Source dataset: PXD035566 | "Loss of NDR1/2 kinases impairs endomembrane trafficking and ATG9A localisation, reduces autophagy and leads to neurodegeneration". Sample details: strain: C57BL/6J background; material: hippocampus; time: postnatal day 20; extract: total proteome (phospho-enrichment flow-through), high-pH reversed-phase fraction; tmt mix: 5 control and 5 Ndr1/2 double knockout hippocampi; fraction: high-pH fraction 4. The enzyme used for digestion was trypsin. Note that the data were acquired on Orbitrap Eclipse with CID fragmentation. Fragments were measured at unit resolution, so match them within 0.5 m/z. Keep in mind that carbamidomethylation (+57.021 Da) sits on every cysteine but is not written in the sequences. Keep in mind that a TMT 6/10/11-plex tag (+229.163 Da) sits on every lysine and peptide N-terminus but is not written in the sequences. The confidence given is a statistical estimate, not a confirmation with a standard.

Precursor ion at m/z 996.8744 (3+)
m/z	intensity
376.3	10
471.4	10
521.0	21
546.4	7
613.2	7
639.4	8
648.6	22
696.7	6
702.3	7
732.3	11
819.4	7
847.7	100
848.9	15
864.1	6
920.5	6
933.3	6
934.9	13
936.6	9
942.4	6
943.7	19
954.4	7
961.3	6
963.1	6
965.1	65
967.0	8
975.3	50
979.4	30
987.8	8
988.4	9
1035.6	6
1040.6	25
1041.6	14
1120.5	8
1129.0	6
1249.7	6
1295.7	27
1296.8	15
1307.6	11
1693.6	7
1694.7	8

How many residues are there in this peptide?
23 residues.

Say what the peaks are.
- y1 +K, 376.3
- y3 +GL, 546.4
- y5 +GE, 732.3
- y6 +S, 819.4
- y7 +T, 920.5
- y9 +EA, 1120.5
- y10 +E, 1249.7
- y14(2+), 847.7
- y17(2+) +PSA, 975.3
- b2 +KD, 702.3
- b5(2+) +APA, 471.4
- b6 +V, 1040.6
- b6(2+), 521.0
- b9 +PSA, 1295.7
- b9(2+), 648.6
- b10(2+) +P, 696.7
- b14(2+), 934.9
- b18(2+), 1129.0
- b22(2+), 1307.6
- b6 M+1, 1041.6
- b9 M+1, 1296.8

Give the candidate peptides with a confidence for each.
  KDAPAVPSAPPSYEEATSGEGLK, 0.99